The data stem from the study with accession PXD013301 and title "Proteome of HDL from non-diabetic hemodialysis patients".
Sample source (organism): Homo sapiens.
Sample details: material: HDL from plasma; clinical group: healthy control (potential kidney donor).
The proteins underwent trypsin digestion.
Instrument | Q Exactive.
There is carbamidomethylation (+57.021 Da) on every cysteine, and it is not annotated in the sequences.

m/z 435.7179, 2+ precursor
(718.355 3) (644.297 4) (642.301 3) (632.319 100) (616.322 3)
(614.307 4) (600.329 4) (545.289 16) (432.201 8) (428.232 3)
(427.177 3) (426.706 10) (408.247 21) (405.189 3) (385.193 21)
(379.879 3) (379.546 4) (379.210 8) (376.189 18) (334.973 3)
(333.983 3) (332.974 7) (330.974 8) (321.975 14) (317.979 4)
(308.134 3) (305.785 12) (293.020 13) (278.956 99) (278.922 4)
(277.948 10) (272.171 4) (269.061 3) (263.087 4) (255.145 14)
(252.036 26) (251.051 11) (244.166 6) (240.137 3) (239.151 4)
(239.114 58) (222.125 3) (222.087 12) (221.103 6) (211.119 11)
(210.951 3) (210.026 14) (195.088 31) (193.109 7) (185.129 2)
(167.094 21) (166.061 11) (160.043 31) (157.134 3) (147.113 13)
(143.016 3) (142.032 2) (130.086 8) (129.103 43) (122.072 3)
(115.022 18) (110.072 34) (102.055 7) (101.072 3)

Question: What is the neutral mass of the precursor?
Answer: Result 869.421 Da; calc: (m/z − 1.00728) × 2.

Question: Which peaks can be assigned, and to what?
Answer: 272.171 is y2 +PR, 432.201 is y3 +C, 545.289 is y4 +L, 632.319 is y5 +S, 385.193 is y6++ +H, 239.114 is b2 +TH, 255.145 is y2-NH3, 614.307 is y5-H2O, 376.189 is y6-H2O++, 221.103 is b2-H2O, 308.134 is b3-H2O, 211.119 is a2, 426.706 is p-H2O++, 110.072 is imm(H)

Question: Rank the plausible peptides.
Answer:
1) THSLCPR | secure, 99%

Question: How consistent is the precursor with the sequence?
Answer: The deviation from the calculated m/z of 435.7162 is +4.0 ppm.

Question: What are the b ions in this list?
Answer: b2.